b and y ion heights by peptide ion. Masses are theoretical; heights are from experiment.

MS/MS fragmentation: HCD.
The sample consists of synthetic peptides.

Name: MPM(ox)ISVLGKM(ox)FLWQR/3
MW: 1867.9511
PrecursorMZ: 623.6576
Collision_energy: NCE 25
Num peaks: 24
175.1190 15 y1
229.1005 12 b2
245.1321 8 y3++
303.1775 4 y2
376.1359 15 b3
448.7260 15 y6++
489.2200 19 b4
489.2568 38 y3
512.7735 8 y7++
541.2842 27 y8++
597.8262 27 y9++
634.3160 8 b11++
647.3605 15 y10++
675.3204 8 b6
690.8765 92 y11++
747.4185 58 y12++
749.4093 35 y5
788.4045 8 b7
820.9362 62 y13++
845.4260 8 b8
869.4626 100 y14++
896.4447 31 y6
973.5209 12 b9
1081.5612 8 y8

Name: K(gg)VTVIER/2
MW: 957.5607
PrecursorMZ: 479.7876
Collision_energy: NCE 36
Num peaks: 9
175.1190 39 y1
304.1616 7 y2
342.2136 4 b2
417.2456 19 y3
443.2613 3 b3
516.3140 12 y4
542.3297 2 b4
617.3617 100 y5
716.4301 30 y6

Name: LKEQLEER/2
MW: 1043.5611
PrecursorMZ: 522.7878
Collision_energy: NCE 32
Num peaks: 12
175.1190 7 y1
242.1863 18 b2
304.1616 14 y2
371.2289 8 b3
433.2041 8 y3
466.2458 55 y7++
499.2875 1 b4
546.2882 11 y4
674.3468 24 y5
741.4141 1 b6
803.3893 100 y6
931.4843 5 y7

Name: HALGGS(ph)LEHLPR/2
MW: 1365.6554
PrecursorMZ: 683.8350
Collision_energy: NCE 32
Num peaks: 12
175.1190 29 y1
209.1033 100 b2
272.1717 27 y2
322.1874 16 b3
379.2088 6 b4
385.2558 11 y3
522.3147 17 y4
651.3573 6 y5
764.4413 10 y6
1045.4827 8 y9
1158.5667 13 y10
1229.6038 6 y11

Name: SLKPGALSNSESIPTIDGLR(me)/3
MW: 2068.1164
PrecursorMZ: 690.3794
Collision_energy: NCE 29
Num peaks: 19
189.1346 2 y1
201.1234 3 b2
329.2183 2 b3
359.2401 9 y3
393.2294 38 y7++
474.2671 4 y4
542.7853 1 b11++
586.3013 1 b12++
587.3511 7 y5
667.4138 3 b7
688.3988 9 y6
785.4516 100 y7
868.4887 4 b9
898.5356 3 y8
955.5208 1 b10
985.5677 8 y9
1084.5634 5 b11
1171.5953 10 b12
1284.6794 12 b13

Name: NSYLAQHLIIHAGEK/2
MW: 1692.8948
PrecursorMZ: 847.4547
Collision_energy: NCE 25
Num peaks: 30
147.1128 13 y1
202.0822 12 b2
333.1768 32 y3
365.1456 73 b3
404.2140 54 y4
478.2296 42 b4
541.2729 83 y5
549.2667 30 b5
573.3250 7 y10++
608.8435 36 y11++
645.8513 14 b11++
654.3569 62 y6
665.3855 43 y12++
681.3699 24 b12++
709.8806 8 b13++
746.9172 77 y13++
767.4410 53 y7
774.4019 81 b14++
790.4332 38 y14++
814.3842 43 b7
880.5251 56 y8
927.4683 54 b8
1017.5840 100 y9
1040.5524 65 b9
1145.6426 60 y10
1153.6365 79 b10
1216.6797 69 y11
1290.6953 45 b11
1329.7638 27 y12
1361.7324 26 b12

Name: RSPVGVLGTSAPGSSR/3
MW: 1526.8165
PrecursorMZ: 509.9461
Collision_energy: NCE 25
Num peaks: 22
252.1323 30 y5++
287.6508 3 y6++
298.6794 8 b6++
355.2214 9 b7++
381.6907 2 y8++
383.7321 12 b8++
406.2045 4 y4
434.2560 7 b9++
440.2616 3 b4
497.2831 16 b5
503.2572 100 y5
574.2944 20 y6
596.3515 58 b6
661.3264 22 y7
709.4355 21 b7
762.3741 8 y8
766.4570 12 b8
819.3955 24 y9
867.5047 3 b9
932.4796 2 y10
954.5367 2 b10
1025.5739 5 b11

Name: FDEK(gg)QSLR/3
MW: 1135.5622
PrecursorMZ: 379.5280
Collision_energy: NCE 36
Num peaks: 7
175.1190 84 y1
263.1026 30 b2
288.2030 29 y2
375.2350 100 y3
392.1452 5 b3
503.2936 88 y4
745.4315 9 y5

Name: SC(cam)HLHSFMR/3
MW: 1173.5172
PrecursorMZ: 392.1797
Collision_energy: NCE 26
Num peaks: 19
175.1190 16 y1
248.0699 20 b2
270.6336 6 y4++
306.1594 21 y2
318.1396 29 b5++
339.1630 21 y5++
361.6556 8 b6++
385.1289 13 b3
395.7051 20 y6++
435.1898 3 b7++
453.2278 34 y3
464.2345 100 y7++
498.2129 9 b4
540.2599 100 y4
544.2498 41 y8++
635.2719 4 b5
677.3188 65 y5
722.3039 1 b6
790.4028 23 y6